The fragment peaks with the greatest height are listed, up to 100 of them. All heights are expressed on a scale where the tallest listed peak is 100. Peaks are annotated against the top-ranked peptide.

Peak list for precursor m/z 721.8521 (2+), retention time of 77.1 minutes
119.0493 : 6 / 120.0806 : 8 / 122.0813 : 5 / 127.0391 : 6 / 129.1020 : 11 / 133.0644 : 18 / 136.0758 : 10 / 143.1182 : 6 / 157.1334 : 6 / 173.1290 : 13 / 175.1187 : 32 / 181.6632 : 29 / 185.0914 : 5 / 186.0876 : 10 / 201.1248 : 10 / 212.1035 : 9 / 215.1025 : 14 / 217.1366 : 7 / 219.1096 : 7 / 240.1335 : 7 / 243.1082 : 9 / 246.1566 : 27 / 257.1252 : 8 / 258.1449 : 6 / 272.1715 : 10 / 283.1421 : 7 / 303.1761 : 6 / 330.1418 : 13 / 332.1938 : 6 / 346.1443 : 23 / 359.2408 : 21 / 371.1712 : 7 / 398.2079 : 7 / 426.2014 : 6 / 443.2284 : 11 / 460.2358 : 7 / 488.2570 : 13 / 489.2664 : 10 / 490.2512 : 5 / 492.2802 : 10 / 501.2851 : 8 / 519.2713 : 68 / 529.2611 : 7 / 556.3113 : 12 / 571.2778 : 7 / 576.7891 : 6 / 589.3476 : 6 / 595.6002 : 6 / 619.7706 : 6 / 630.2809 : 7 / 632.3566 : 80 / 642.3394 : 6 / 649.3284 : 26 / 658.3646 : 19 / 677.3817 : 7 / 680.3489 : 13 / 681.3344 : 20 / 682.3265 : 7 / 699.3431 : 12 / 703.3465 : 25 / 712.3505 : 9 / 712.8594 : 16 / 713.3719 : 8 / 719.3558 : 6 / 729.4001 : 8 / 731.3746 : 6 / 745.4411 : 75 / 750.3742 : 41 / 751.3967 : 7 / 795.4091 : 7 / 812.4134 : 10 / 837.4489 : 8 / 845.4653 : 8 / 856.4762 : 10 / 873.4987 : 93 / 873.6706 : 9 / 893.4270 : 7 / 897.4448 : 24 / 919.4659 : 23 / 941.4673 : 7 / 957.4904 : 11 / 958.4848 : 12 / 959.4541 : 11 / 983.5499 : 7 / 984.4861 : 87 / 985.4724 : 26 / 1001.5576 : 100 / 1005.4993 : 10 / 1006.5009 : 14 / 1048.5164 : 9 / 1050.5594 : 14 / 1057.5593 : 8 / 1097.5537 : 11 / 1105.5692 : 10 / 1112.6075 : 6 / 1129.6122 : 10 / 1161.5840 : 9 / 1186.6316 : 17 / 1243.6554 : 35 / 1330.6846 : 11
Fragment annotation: Imm-F at 120.0806; y(1) at 175.1187; b(2) at 215.1025; b(3) at 346.1443; y(7) at 649.3284; y(8) at 750.3742; y(9) at 897.4448; y(10) at 984.4861; y(11) at 1097.5537
Assignment: VDMISFTGSTATGR - 99%
Intensity explained: 17% | Bonds covered: 7 of 13 | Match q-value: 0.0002 | Source protein: Probable aldehyde dehydrogenase NAD dependent AldA (Aldehyde dehydrogenase [NAD+]) (aldA, I6X9R9) | Protein positions: 230-243 | Protein's organism: Mycobacterium tuberculosis | Stretches of unproven order: V1-D2, G8-G13
Likely also present: LSGGQQQLLC[Carbamidomethyl]LAR (2+), giving b(2) at 201.1248; y(2) at 246.1566; b(3) at 258.1449; y(3) at 359.2408; b(5) at 443.2284; y(4) at 519.2713; y(5) at 632.3566; b(7) at 699.3431; y(6) at 745.4411; y(7) at 873.4987; y(8) at 1001.5576; y(9) at 1129.6122; y(10) at 1186.6316; y(11) at 1243.6554; y(12) at 1330.6846

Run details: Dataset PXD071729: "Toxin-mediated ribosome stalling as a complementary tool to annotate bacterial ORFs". The sample derives from Mycobacterium tuberculosis H37Rv. Proteins were cut into peptides with trypsin. The instrument used was Orbitrap Eclipse.